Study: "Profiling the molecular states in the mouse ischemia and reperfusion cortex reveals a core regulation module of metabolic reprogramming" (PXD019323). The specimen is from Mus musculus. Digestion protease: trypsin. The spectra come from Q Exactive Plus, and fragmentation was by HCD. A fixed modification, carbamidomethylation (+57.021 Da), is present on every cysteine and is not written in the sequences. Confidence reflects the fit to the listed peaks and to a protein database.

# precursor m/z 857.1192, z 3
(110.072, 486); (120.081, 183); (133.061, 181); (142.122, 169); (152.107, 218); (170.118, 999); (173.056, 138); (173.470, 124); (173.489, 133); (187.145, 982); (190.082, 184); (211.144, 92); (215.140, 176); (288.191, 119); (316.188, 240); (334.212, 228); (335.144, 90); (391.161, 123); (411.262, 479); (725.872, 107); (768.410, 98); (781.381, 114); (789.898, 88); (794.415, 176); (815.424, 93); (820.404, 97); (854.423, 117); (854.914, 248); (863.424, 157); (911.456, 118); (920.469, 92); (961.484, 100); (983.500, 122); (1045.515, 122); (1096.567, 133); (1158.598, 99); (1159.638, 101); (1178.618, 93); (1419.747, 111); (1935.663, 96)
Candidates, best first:
1. ITK(hib)FENAFLSHVISQHQSLLGN (0.40)
Observed mass: 2568.336 Da
Ions assigned: {"187.145": "a2", "110.072": "Imm-H", "411.262": "b3-18", "316.188": "int TK(hib)", "190.082": "y2", "120.081": "Imm-F", "133.061": "y1", "215.140": "b2", "173.056": "y2-17", "1096.567": "y10", "391.161": "int FEN", "983.500": "y9", "288.191": "int TK(hib)-28", "1419.747": "y13", "961.484": "b16-17^2", "768.410": "y7", "1178.618": "y11-17"}